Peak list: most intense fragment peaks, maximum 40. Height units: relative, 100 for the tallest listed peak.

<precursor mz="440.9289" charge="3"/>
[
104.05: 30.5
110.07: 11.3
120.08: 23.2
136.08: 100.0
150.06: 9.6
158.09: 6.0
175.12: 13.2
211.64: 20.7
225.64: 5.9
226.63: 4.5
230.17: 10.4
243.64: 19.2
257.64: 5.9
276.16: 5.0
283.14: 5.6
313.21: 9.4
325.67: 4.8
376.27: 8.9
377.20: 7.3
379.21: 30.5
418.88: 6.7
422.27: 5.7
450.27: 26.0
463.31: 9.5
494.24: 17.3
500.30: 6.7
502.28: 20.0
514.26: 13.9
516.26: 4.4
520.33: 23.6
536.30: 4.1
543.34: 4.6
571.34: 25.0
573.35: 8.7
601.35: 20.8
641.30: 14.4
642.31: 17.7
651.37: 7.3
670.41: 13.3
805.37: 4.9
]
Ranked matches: {"(+229.16)-GGVGAVMGSK(+229.16)": "99%"}
Elemental formula: C51[13C]8H103N13[15N]2O16S | Theoretical neutral mass: 1319.7637 Da | Error: +0.9 ppm | Backbone bonds with an ion: 6 of 9 | Protein match: Aldehyde ferredoxin oxidoreductase (DQK91_14670, A0A6P1ZDK1) | Location: 190-199 | Taxon: Oceanidesulfovibrio marinus
Peak identities:
  376.27 y1
  463.31 y2
  520.33 y3
  651.37 y4
  500.30 b4
  571.34 b5
  670.41 b6
  543.34 a5
  104.05 imm(M)
  230.17 cleaved tag

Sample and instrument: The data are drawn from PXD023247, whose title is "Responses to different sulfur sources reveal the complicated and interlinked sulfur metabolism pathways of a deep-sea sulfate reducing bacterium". Sample from Oceanidesulfovibrio marinus. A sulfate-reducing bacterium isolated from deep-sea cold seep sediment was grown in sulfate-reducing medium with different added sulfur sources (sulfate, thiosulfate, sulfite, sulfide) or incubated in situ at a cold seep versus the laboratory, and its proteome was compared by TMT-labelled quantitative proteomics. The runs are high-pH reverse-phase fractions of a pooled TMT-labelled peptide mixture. Cells lysed by sonication in 8 M urea; reduced, alkylated, trypsin digested; TMT labelled, pooled; high-pH reverse-phase fractionation; nanoLC-MS/MS on Q Exactive Plus, NSI positive mode, data-dependent acquisition. Recorded for this sample: run type: fraction series; strain: CS1; material: cells. Proteins were digested with trypsin. The mass spectrometer used was Q Exactive Plus, with HCD as the fragmentation method.